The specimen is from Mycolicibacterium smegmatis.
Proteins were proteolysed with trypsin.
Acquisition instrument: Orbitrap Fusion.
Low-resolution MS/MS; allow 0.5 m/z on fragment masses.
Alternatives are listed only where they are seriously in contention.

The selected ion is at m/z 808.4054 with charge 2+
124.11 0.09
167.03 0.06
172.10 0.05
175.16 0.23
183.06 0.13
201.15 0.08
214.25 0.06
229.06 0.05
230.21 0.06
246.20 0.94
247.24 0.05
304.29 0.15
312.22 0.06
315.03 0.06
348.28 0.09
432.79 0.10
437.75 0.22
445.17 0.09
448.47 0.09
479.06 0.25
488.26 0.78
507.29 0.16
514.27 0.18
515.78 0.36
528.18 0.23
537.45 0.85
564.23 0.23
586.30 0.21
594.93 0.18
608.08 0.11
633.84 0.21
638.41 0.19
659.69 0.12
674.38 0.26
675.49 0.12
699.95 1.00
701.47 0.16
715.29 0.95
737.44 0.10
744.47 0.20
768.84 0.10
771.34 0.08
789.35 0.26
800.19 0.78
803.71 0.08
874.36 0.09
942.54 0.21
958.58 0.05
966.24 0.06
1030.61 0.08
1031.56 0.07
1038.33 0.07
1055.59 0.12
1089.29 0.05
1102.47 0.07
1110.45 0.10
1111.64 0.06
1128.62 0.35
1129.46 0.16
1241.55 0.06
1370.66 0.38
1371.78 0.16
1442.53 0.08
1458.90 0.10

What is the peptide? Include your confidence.
KAVEDQRDADLEAR (confident)

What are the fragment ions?
a2	172.10
y1	175.16
b2-NH3	183.06
y2-NH3	229.06
y2	246.20
y4	488.26
b9^2	507.29
y9^2	537.45
y5-NH3	586.30
y10^2	594.93
y6	674.38
y6+i	675.49
y12-H2O^2	699.95
y13^2	744.47
y7-H2O	771.34
y7	789.35
b8	942.54
y9-H2O	1055.59
b10	1128.62
b10+i	1129.46
b11	1241.55
b12	1370.66
b12+i	1371.78